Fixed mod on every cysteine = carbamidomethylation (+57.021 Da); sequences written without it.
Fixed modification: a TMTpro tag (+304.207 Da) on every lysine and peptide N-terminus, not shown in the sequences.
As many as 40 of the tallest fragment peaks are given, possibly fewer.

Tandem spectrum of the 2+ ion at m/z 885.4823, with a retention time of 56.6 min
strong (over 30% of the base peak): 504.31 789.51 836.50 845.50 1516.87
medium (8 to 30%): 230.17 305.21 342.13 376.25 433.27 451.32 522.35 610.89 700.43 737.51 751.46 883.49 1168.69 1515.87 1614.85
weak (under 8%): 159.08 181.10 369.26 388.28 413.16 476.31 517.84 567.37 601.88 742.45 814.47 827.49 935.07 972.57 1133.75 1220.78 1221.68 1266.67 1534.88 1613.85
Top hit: AGAPVGGS[Phospho]PGLAK (confidence 0.99)
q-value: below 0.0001; From protein: Helicase SRCAP (SRCAP, Q6ZRS2); Residues: 3141-3153; Measured neutral mass: 1768.950 Da; Residues the ladder does not order: P4-V5, P9-L11
Peaks accounted for:
- intact tag, 305.21
- b1, 376.25
- b2, 433.27
- y1, 451.32
- a3, 476.31
- b3, 504.31
- y2, 522.35
- b5, 700.43
- y5, 789.51
- b7, 814.47
- precursor-98^2, 836.50
- b8-98, 883.49
- y8-98, 972.57
- y10-98, 1168.69
- b12-98, 1221.68
- y10, 1266.67

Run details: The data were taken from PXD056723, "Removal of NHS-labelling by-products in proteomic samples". Species in the dataset: Homo sapiens and Bos taurus. The sample: strain: Expi293; material: cell line tryptic peptides; treatment: pooled quench conditions; extract: phosphopeptide enriched (Zr IMAC); pooled channels: Tris, hydroxylamine, methylamine quench. Digested with trypsin. Fragmentation by HCD; spectra measured on Orbitrap Ascend.